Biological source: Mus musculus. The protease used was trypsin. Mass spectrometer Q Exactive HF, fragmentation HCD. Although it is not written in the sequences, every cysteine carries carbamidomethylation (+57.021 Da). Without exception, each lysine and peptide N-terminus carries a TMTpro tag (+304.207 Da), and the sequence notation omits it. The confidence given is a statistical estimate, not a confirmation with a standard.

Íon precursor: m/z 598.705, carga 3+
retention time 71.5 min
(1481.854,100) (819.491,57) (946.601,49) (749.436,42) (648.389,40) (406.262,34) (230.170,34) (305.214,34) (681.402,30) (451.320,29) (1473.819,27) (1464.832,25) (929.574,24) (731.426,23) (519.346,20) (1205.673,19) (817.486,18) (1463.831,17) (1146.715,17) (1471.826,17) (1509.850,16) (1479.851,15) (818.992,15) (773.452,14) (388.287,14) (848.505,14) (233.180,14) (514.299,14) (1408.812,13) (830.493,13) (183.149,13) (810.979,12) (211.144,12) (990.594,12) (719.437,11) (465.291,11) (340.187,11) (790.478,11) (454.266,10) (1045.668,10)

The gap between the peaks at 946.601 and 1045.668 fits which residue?
The gap is 99.067, which matches valine (V), residue mass 99.068.

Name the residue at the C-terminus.
Lysine (K).

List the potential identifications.
TLETVPLERK - almost certain, 99%

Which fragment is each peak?
intact tag at 305.214, internal PLE at 340.187, b1 at 406.262, y1 at 451.320, y5-NH3 2+ at 465.291, b2 at 519.346, b3 at 648.389, y3-NH3 at 719.437, b4-H2O at 731.426, b4 at 749.436, b5-H2O at 830.493, b5 at 848.505, y5-NH3 at 929.574, y5 at 946.601, y6 at 1045.668, y7 at 1146.715

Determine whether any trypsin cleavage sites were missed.
After R9; 1 in total.

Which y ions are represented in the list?
y1, y5, y6 and y7.

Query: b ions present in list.
b1, b2, b3, b4 and b5.

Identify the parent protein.
Heterogeneous nuclear ribonucleoproteins A2/B1 (Hnrnpa2b1, O88569), residues 4 to 13.